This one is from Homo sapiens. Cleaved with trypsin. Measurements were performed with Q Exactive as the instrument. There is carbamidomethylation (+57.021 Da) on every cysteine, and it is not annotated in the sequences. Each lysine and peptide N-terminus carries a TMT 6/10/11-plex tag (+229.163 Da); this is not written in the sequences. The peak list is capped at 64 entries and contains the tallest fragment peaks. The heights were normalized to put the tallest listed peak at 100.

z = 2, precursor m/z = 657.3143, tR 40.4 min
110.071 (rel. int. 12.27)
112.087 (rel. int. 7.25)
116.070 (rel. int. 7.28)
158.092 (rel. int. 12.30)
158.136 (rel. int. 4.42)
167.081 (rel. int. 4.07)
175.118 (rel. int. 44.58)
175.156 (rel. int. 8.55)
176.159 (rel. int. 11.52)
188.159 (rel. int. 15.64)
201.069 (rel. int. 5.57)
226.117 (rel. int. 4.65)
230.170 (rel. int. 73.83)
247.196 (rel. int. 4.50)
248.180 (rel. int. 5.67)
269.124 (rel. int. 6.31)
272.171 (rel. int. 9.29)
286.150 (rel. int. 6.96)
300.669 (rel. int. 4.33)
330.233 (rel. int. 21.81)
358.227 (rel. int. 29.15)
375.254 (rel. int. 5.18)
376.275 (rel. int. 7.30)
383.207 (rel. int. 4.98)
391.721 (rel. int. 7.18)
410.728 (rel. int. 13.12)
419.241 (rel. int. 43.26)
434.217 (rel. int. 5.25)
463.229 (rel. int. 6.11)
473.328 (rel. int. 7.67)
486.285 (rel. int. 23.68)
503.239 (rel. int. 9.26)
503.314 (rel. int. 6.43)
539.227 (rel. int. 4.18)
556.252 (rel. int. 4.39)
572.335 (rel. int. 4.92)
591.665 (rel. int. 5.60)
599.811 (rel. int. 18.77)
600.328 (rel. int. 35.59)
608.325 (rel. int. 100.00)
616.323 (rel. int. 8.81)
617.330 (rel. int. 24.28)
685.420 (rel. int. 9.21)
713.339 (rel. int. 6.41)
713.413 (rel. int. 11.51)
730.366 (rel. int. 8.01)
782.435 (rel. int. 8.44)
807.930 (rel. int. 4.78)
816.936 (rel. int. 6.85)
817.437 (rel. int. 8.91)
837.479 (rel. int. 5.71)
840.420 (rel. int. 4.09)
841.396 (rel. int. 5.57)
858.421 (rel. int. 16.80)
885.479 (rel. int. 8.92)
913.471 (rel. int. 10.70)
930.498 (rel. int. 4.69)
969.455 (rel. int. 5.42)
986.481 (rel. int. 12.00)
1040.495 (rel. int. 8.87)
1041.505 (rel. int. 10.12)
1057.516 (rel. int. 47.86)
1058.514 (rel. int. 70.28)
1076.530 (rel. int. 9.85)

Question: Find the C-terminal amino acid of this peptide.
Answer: R, that is, arginine.

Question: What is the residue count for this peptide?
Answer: 8 residues long.

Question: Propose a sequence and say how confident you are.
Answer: QQNIS[Phospho]MQR
Probability correct: 99%
Competing matches: none

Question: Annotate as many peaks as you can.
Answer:
| m/z | ion |
|---|---|
| 175.118 | y1 |
| 434.217 | y3 |
| 358.227 | b1 |
| 486.285 | b2 |
| 600.328 | b3 |
| 713.413 | b4 |
| 158.092 | y1-NH3 |
| 286.150 | y2-NH3 |
| 503.239 | y4-H3PO4 |
| 616.323 | y5-H3PO4 |
| 730.366 | y6-H3PO4 |
| 858.421 | y7-H3PO4 |
| 782.435 | b5-H3PO4 |
| 913.471 | b6-H3PO4 |
| 330.233 | a1 |
| 572.335 | a3 |
| 685.420 | a4 |
| 608.325 | prec-H3PO4++ |
| 112.087 | R-NH3 immonium |
| 230.170 | tag ion |

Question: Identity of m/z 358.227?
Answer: You are looking at b1 at m/z 358.227, which corresponds to the first residue (Q), charge 1+.

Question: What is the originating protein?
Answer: Pericentriolar material 1 protein (PCM1, Q15154), residues 973 to 980.

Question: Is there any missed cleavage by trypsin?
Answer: None.

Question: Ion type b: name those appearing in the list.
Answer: b1, b2, b3 and b4.